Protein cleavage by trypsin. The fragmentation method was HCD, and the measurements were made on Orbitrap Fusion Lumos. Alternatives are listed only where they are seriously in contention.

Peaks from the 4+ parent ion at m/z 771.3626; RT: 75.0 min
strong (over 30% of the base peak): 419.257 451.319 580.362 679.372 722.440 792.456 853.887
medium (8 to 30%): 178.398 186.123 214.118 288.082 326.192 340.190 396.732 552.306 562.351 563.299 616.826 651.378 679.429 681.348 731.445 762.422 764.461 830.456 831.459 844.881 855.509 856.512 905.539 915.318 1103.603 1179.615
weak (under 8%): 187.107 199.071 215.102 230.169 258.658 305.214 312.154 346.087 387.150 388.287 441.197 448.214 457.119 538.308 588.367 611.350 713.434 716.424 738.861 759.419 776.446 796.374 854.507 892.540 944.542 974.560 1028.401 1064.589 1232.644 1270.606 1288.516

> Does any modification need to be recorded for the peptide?
Yes, specifically a TMTpro tag on the N-terminus, phosphorylation on S6 and a TMTpro tag on K21.

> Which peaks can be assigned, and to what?
451.319 y1; 580.362 y2; 679.429 y3; 892.540 y5; 1064.589 y7; 1179.615 y8; 419.257 b1; 679.372 b3; 792.456 b4; 905.539 b5; 562.351 y2-H2O; 776.446 y4-NH3; 974.560 b6-H3PO4; 1103.603 b7-H3PO4; 1232.644 b8-H3PO4; 651.378 a3; 764.461 a4; 186.123 int. VN-CO; 187.107 int. DV-CO; 214.118 int. VN; 215.102 int. DV; 288.082 int. DGD; 346.087 int. DDD; 387.150 int. DVDG; 305.214 tag ion

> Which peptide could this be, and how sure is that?
[+304.2071]-NPYLLS[+79.9663]EEEDDDVDGDVNVEK[+304.2071] (prob. 99%)